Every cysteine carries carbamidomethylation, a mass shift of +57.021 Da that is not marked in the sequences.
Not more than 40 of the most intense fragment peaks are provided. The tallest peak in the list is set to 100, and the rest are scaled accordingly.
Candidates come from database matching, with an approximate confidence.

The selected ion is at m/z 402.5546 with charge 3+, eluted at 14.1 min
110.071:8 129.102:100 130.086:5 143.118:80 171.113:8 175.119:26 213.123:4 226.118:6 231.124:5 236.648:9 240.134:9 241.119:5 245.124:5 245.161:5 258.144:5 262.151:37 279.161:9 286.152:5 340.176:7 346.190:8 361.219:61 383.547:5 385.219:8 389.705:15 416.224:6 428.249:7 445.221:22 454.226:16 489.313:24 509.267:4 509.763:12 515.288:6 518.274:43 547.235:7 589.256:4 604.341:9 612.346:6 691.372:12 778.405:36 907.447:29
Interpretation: GLKESSDKVSR, almost certain, 99%
Monoisotopic mass: 1204.6412 Da; Explained intensity: 71%; Bonds covered: 10 of 10; Taxon: Homo sapiens; Order taken from the database: none
Peak labels:
a2	143.118
b2	171.113
y1	175.119
y4-NH3^2+	236.648
y2-NH3	245.124
y4^2+	245.161
b5^2+	258.144
y2	262.151
y6^2+	346.190
y3	361.219
y10^3+	383.547
y7^2+	389.705
b4	428.249
y8-H2O^2+	445.221
y8^2+	454.226
y4	489.313
y9-H2O^2+	509.267
y9-NH3^2+	509.763
y9^2+	518.274
y5	604.341
y6	691.372
y7	778.405
y8	907.447

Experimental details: Organism: Homo sapiens. Conditions of this sample: clinical group: histologically normal; time: adult; material: frontal cortex; extract: basic reversed-phase peptide fractionation; method: basic reversed-phase fractionation, LTQ Orbitrap Elite; fraction: 04. How were the ions fragmented? By HCD.